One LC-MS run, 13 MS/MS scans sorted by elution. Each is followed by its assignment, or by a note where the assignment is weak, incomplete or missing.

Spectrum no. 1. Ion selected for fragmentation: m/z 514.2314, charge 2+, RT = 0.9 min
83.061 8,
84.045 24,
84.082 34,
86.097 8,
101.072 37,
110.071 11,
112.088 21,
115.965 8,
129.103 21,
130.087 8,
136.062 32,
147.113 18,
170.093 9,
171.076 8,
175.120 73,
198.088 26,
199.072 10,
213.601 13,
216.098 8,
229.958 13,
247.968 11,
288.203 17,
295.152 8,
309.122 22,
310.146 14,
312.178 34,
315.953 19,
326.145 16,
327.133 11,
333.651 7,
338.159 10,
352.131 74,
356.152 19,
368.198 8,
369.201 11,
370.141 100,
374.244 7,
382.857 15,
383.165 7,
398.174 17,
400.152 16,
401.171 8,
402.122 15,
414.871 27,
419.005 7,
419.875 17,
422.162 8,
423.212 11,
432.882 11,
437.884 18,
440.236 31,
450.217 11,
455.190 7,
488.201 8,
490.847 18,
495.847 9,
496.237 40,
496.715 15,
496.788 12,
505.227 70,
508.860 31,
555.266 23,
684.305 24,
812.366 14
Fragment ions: 175.120 -> y1 | 312.178 -> y2 | 440.236 -> y3 | 555.266 -> y4 | 684.305 -> y5 | 812.366 -> y6 | 216.098 -> b2 | 295.152 -> y2-NH3 | 423.212 -> y3-NH3 | 333.651 -> y5-H2O²⁺ | 398.174 -> y6-NH3²⁺ | 198.088 -> b2-H2O | 199.072 -> b2-NH3 | 326.145 -> b3-H2O | 327.133 -> b3-NH3 | 455.190 -> b4-H2O | 101.072 -> a1 | 505.227 -> p-H2O²⁺ | 84.045 -> imm E-H2O | 110.071 -> imm H | 112.088 -> imm R-NH3
Peptide call: QSQEDQHR (0.99)
Calculated monoisotopic mass: 1026.4479 Da; From protein: Neuroguidin (NGDN, Q8NEJ9)

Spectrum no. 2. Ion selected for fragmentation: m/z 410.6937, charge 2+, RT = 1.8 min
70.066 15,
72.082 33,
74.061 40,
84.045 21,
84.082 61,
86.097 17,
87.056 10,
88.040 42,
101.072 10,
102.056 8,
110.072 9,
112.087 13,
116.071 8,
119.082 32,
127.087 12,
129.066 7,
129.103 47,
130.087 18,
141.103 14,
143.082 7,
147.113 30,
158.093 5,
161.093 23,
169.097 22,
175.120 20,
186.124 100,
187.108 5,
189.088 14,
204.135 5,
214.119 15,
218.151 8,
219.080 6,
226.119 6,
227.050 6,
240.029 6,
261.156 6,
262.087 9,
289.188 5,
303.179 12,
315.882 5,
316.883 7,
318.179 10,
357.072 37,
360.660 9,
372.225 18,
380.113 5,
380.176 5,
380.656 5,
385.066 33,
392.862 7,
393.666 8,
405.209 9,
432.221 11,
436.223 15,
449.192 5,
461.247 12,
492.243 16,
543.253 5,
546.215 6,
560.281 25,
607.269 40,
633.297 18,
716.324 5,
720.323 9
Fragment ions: 147.113 -> y1 | 261.156 -> y2 | 318.179 -> y3 | 405.209 -> y4 | 492.243 -> y5 | 607.269 -> y6 | 214.119 -> b2 | 129.103 -> y1-H2O | 130.087 -> y1-NH3 | 87.056 -> a1 | 186.124 -> a2 | 72.082 -> imm V | 84.082 -> imm K-NH3 | 88.040 -> imm D
Peptide call: NVDSSGNK (0.99)
Calculated monoisotopic mass: 819.3723 Da; From protein: Scaffold attachment factor B1 (SAFB, Q15424)

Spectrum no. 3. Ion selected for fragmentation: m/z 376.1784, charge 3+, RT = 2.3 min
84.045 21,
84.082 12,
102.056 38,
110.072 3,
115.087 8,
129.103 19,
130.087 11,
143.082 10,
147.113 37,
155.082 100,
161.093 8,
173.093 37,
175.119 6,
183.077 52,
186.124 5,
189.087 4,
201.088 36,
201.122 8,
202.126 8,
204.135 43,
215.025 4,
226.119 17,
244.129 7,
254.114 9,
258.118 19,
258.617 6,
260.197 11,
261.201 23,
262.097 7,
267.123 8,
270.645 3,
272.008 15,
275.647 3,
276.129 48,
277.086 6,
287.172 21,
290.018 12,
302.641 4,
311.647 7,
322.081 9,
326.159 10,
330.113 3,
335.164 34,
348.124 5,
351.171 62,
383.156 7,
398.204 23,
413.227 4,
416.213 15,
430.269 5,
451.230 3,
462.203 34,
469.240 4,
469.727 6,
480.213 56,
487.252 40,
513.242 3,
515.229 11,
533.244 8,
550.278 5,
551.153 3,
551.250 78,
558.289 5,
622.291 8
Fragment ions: 175.119 -> y1 | 413.227 -> y3 | 275.647 -> y4²⁺ | 469.727 -> y8²⁺ | 513.242 -> y9²⁺ | 189.087 -> b2 | 161.093 -> a2 | 84.045 -> imm E-H2O | 102.056 -> imm E | 110.072 -> imm H
Peptide call: TSGETTHTHR (0.90)
Calculated monoisotopic mass: 1125.5163 Da; From protein: Proliferation marker protein Ki-67 (MKI67, P46013)

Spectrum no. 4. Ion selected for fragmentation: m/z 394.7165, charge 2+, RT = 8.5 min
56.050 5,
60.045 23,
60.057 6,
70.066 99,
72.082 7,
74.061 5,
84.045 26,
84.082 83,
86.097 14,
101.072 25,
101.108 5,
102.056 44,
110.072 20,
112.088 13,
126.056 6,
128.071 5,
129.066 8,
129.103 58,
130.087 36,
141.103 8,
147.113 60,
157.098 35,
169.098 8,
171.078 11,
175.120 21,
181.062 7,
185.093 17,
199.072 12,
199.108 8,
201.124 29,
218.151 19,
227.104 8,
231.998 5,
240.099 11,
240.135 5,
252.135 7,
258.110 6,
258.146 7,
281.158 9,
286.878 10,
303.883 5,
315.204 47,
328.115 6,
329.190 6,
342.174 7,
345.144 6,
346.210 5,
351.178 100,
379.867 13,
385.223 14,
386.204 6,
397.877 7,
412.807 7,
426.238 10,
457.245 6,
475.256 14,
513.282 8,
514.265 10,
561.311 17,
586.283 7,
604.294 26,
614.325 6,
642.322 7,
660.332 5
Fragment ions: 147.113 -> y1 | 660.332 -> y6 | 258.146 -> b2 | 386.204 -> b3 | 457.245 -> b4 | 642.322 -> b6 | 129.103 -> y1-H2O | 130.087 -> y1-NH3 | 385.223 -> y4-H2O | 514.265 -> y5-NH3 | 240.135 -> b2-H2O | 101.108 -> a1 | 614.325 -> a6 | 84.045 -> imm E-H2O | 84.082 -> imm K-NH3 | 101.072 -> imm Q | 102.056 -> imm E
Peptide call: KEQAQGK (0.75); else anything else (0.25)

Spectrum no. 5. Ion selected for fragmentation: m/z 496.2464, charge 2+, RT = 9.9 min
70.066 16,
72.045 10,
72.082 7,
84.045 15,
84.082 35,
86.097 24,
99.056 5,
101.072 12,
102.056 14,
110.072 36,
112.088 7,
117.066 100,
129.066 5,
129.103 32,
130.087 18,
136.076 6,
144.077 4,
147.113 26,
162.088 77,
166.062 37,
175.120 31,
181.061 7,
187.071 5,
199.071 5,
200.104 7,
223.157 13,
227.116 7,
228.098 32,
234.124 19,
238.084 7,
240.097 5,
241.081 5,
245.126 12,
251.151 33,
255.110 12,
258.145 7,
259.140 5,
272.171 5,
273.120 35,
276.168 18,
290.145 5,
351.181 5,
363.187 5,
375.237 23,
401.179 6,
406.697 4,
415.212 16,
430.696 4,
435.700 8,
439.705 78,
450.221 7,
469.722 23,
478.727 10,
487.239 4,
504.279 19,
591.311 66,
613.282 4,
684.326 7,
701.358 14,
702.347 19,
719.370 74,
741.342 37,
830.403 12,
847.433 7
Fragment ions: 147.113 -> y1 | 363.187 -> y3 | 450.221 -> y4 | 613.282 -> y5 | 684.326 -> y6 | 741.342 -> y7 | 439.705 -> y8²⁺ | 251.151 -> b2 | 129.103 -> y1-H2O | 130.087 -> y1-NH3 | 258.145 -> y2-H2O | 430.696 -> y8-H2O²⁺ | 223.157 -> a2 | 487.239 -> p-H2O²⁺ | 84.045 -> imm E-H2O | 84.082 -> imm K-NH3 | 86.097 -> imm L/I | 102.056 -> imm E | 110.072 -> imm H | 136.076 -> imm Y
Peptide call: IHGAYSSEK (0.99)
Calculated monoisotopic mass: 990.4771 Da; From protein: Guanine nucleotide-binding protein-like 1 (GNL1, P36915)

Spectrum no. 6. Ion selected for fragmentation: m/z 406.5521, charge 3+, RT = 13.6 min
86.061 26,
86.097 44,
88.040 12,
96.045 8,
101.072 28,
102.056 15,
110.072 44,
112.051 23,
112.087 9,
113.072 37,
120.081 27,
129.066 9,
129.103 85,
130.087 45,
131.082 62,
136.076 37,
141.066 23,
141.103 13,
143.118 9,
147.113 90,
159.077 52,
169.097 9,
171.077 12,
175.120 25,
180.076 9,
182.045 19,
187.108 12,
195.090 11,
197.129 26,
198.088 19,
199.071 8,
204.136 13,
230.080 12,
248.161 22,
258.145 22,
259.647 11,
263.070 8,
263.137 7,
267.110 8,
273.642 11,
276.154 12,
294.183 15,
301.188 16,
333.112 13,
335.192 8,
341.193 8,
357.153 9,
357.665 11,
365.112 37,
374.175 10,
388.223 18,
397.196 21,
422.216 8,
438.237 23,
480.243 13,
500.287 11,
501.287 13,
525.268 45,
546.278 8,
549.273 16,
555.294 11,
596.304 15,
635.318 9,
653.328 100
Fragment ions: 147.113 -> y1 | 341.193 -> y3 | 555.294 -> y5 | 129.103 -> y1-H2O | 130.087 -> y1-NH3 | 480.243 -> y9-NH3²⁺ | 546.278 -> b5-H2O | 273.642 -> b5-H2O²⁺ | 101.072 -> a1 | 422.216 -> internal-QGHV | 86.097 -> imm L/I | 88.040 -> imm D | 110.072 -> imm H
Peptide call: QLQGHVVDGHK (0.90)
Calculated monoisotopic mass: 1216.6313 Da; From protein: Probable RNA-binding protein 19 (RBM19, Q9Y4C8)

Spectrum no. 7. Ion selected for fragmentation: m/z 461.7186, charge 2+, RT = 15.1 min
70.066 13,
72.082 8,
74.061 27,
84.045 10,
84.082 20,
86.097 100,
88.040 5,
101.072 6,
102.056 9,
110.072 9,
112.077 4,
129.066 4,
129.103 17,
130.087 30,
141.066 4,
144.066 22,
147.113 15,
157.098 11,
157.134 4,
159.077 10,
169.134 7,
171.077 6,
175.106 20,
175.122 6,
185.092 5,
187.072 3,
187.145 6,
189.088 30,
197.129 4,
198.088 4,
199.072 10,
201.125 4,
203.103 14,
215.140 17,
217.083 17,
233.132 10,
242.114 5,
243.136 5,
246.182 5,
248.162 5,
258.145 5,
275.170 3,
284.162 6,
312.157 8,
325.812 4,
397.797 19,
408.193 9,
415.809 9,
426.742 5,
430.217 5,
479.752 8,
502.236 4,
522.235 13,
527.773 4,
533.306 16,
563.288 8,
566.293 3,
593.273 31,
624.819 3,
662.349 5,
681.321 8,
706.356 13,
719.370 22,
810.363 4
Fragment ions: 147.113 -> y1 | 248.162 -> y2 | 408.193 -> y3 | 522.235 -> y4 | 593.273 -> y5 | 706.356 -> y6 | 217.083 -> b2 | 129.103 -> y1-H2O | 130.087 -> y1-NH3 | 199.072 -> b2-H2O | 312.157 -> b3-H2O | 88.040 -> a1 | 189.088 -> a2 | 74.061 -> imm T | 84.082 -> imm K-NH3 | 86.097 -> imm L/I
Peptide call: DTLANC(cam)TK (0.99)
Calculated monoisotopic mass: 921.4226 Da; From protein: Rho guanine nucleotide exchange factor 2 (ARHGEF2, Q92974)

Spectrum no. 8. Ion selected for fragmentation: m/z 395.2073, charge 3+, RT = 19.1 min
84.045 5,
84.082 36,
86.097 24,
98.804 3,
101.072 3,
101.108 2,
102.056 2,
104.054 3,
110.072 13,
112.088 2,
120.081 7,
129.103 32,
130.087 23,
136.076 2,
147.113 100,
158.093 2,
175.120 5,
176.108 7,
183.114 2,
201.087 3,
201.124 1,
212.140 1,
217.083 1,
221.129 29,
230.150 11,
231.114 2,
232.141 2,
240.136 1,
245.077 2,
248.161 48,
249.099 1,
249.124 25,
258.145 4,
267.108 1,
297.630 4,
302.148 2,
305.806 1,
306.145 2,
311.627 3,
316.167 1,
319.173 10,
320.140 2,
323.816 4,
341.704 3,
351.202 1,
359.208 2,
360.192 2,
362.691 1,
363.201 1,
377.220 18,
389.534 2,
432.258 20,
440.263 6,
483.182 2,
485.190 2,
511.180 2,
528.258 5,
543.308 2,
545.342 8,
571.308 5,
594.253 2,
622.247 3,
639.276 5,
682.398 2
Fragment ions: no ion series assigned
Peptide call: unassigned

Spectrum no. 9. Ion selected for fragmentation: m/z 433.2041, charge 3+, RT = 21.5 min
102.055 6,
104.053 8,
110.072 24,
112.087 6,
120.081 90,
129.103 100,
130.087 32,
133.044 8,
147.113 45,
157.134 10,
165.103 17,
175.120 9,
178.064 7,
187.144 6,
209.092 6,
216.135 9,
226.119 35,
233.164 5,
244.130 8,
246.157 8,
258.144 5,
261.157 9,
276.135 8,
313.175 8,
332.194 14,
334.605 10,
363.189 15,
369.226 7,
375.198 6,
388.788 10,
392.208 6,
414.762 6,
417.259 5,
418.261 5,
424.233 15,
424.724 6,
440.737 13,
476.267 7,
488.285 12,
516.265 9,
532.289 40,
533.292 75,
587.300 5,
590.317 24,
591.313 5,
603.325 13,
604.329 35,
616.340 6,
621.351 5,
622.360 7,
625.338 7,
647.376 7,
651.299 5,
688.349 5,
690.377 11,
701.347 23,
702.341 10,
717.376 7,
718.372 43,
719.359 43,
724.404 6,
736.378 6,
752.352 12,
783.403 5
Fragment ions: 175.120 -> y1 | 246.157 -> y2 | 375.198 -> y3 | 488.285 -> y4 | 625.338 -> y5 | 313.175 -> y5²⁺ | 392.208 -> y7²⁺ | 440.737 -> y8²⁺ | 133.044 -> a1 | 102.055 -> imm E | 110.072 -> imm H | 112.087 -> imm R-NH3
Peptide call: C(cam)QEPSAHLEAR (0.90)
Calculated monoisotopic mass: 1296.5881 Da; From protein: Apolipoprotein B receptor (APOBR, Q0VD83)

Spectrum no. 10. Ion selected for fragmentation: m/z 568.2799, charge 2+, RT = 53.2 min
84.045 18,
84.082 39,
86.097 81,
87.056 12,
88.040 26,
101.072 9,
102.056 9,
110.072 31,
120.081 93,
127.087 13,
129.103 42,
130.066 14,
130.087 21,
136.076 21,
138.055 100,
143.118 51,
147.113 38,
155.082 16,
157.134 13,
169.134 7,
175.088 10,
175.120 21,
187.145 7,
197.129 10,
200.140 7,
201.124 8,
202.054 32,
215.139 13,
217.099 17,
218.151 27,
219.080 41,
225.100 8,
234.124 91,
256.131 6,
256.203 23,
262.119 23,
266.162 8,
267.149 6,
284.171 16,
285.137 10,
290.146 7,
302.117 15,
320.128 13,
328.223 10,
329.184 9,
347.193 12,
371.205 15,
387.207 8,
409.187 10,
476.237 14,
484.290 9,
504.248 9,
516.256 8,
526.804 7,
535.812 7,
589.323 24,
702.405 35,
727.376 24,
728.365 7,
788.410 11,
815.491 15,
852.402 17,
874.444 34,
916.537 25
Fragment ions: 147.113 -> y1 | 284.171 -> y2 | 371.205 -> y3 | 484.290 -> y4 | 727.376 -> y6 | 874.444 -> y7 | 262.119 -> b2 | 409.187 -> b3 | 129.103 -> y1-H2O | 130.087 -> y1-NH3 | 266.162 -> y2-H2O | 267.149 -> y2-NH3 | 87.056 -> a1 | 234.124 -> a2 | 504.248 -> internal-FNEL | 84.045 -> imm E-H2O | 84.082 -> imm K-NH3 | 86.097 -> imm L/I | 102.056 -> imm E | 110.072 -> imm H | 120.081 -> imm F
Peptide call: NFFNELSHK (0.99)
Calculated monoisotopic mass: 1134.5458 Da; From protein: Condensin complex subunit 1 (NCAPD2, Q15021)
Apparently also in the isolation window: AM(ox)TILLEEAK, 2+, precursor 567.81. Ions: 218.151 -> y2 | 219.080 -> b2 | 320.128 -> b3 | 347.193 -> y3 | 476.237 -> y4 | 589.323 -> y5 | 702.405 -> y6 | 815.491 -> y7 | 916.537 -> y8

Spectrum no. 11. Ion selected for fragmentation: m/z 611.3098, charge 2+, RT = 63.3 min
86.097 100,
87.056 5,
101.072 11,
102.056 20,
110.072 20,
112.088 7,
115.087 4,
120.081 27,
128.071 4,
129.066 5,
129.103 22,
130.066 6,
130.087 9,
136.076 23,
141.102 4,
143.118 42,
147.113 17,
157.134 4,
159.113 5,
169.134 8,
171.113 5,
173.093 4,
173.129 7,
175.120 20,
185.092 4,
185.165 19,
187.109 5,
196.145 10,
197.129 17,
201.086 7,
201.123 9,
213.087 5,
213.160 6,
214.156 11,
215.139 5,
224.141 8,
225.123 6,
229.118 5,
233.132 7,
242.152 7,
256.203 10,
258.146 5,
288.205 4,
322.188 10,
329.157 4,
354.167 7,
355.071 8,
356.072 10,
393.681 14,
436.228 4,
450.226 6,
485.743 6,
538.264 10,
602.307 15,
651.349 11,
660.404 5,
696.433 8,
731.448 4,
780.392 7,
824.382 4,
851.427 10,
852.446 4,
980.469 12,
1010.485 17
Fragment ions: 175.120 -> y1 | 322.188 -> y2 | 538.264 -> y4 | 651.349 -> y5 | 780.392 -> y6 | 851.427 -> y7 | 980.469 -> y8 | 242.152 -> b2 | 224.141 -> b2-H2O | 225.123 -> b2-NH3 | 354.167 -> b3-NH3 | 101.072 -> a1 | 214.156 -> a2 | 602.307 -> p-H2O²⁺ | 86.097 -> imm L/I | 102.056 -> imm E | 112.088 -> imm R-NH3 | 120.081 -> imm F
Peptide call: QLEAELSEFR (0.99)
Calculated monoisotopic mass: 1220.6037 Da; From protein: Nesprin-3 (SYNE3, Q6ZMZ3)

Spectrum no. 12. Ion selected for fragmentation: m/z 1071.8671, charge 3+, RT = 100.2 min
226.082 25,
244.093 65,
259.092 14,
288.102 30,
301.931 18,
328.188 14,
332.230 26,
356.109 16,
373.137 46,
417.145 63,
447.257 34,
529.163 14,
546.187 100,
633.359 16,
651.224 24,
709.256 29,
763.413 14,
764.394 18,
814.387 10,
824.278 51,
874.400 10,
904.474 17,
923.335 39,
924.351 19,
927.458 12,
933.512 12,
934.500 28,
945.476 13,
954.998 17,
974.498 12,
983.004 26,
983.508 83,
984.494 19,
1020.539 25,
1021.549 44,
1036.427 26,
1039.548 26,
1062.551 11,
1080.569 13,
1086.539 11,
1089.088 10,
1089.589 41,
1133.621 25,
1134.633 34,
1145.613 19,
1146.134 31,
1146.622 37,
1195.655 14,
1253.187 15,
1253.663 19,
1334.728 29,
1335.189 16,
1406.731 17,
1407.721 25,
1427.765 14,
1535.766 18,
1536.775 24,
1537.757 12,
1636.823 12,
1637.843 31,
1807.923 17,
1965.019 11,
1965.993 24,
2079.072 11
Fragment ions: 332.230 -> y3 | 763.413 -> y7 | 933.512 -> y9 | 1020.539 -> y10 | 1133.621 -> y11 | 1406.731 -> y13 | 1535.766 -> y14 | 1636.823 -> y15 | 1965.019 -> y19 | 983.004 -> y19²⁺ | 1039.548 -> y20²⁺ | 1089.088 -> y21²⁺ | 1145.613 -> y22²⁺ | 945.476 -> y18-H2O²⁺ | 974.498 -> y19-NH3²⁺ | 1080.569 -> y21-NH3²⁺ | 529.163 -> b4-H2O | 1134.633 -> y11 M+1 | 1536.775 -> y14 M+1
Peptide call: (ac)-MDEEYDVIVLGTGLTEC(cam)ILSGIMSVNGKK (0.90)
Calculated monoisotopic mass: 3212.5655 Da; From protein: Rab GDP dissociation inhibitor alpha (GDI1, P31150)

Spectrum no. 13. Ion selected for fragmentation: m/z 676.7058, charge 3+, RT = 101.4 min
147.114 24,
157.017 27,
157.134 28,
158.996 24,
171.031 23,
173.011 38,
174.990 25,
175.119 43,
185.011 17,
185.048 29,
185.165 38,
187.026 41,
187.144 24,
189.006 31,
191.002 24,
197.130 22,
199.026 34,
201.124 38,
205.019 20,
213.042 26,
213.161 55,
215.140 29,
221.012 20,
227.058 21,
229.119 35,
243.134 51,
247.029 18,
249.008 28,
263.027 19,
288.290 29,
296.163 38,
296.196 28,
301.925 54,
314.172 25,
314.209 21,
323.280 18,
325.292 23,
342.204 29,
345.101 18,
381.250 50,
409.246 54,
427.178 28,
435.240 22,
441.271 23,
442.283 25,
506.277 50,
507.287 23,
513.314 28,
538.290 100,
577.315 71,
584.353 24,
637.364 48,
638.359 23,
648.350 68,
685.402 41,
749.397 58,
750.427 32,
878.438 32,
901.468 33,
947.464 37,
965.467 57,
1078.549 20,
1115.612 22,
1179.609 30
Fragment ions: 175.119 -> y1 | 435.240 -> y3 | 506.277 -> y4 | 577.315 -> y5 | 648.350 -> y6 | 749.397 -> y7 | 878.438 -> y8 | 965.467 -> y9 | 1078.549 -> y10 | 1179.609 -> y11 | 296.163 -> b3 | 409.246 -> b4 | 538.290 -> b5 | 637.364 -> b6 | 750.427 -> b7 | 513.314 -> y5-CH4SO | 584.353 -> y6-CH4SO | 685.402 -> y7-CH4SO | 947.464 -> y9-H2O | 1115.612 -> y11-CH4SO | 197.130 -> a2 | 381.250 -> a4 | 296.196 -> internal-IVT-H2O | 314.172 -> internal-ALE | 314.209 -> internal-IVT | 342.204 -> internal-LEV | 441.271 -> internal-EVIV
Peptide call: (pyro)-QLALEVIVTLSETAAAM(ox)LR (0.99)
Calculated monoisotopic mass: 2027.0973 Da; From protein: Importin-5 (IPO5, O00410)

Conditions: The origin of the sample is Homo sapiens. Recorded for this sample: time: 7 h; method: label-free. Proteins were proteolysed with trypsin. Peptides were fragmented with HCD.